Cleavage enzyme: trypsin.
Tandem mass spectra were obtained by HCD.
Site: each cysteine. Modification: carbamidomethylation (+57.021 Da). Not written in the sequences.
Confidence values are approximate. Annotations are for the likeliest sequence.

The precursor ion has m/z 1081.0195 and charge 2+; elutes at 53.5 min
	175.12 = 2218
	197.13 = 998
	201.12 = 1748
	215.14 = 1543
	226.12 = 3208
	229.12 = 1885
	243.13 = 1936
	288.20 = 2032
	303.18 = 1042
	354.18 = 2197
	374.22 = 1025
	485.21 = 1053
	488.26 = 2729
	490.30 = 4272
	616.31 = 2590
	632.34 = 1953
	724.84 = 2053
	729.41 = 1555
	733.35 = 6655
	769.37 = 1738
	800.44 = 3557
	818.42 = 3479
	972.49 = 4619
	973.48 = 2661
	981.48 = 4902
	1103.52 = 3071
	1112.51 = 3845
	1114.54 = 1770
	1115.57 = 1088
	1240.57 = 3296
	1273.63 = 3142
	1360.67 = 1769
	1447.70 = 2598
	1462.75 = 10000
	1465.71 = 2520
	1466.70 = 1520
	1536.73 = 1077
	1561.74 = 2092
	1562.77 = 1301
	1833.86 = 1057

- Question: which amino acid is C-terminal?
  R = arginine.

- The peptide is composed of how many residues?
  The peptide is 21 residues long.

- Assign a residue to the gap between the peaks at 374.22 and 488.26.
  The match is asparagine (N): gap 114.04, residue mass 114.04.

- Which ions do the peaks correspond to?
  175.12,y1
201.12,a2
229.12,b2
303.18,y2
374.22,y3
488.26,y4
616.31,y5
729.41,y6
800.44,y7
972.49,y9
1103.52,y10
1273.63,y12
1360.67,y13
1447.70,y14
1561.74,y15
1833.86,y18

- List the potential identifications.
  DLVGSQNSSGLMGDALQNAQR
Certainty: very strong, 99%
Runners-up: none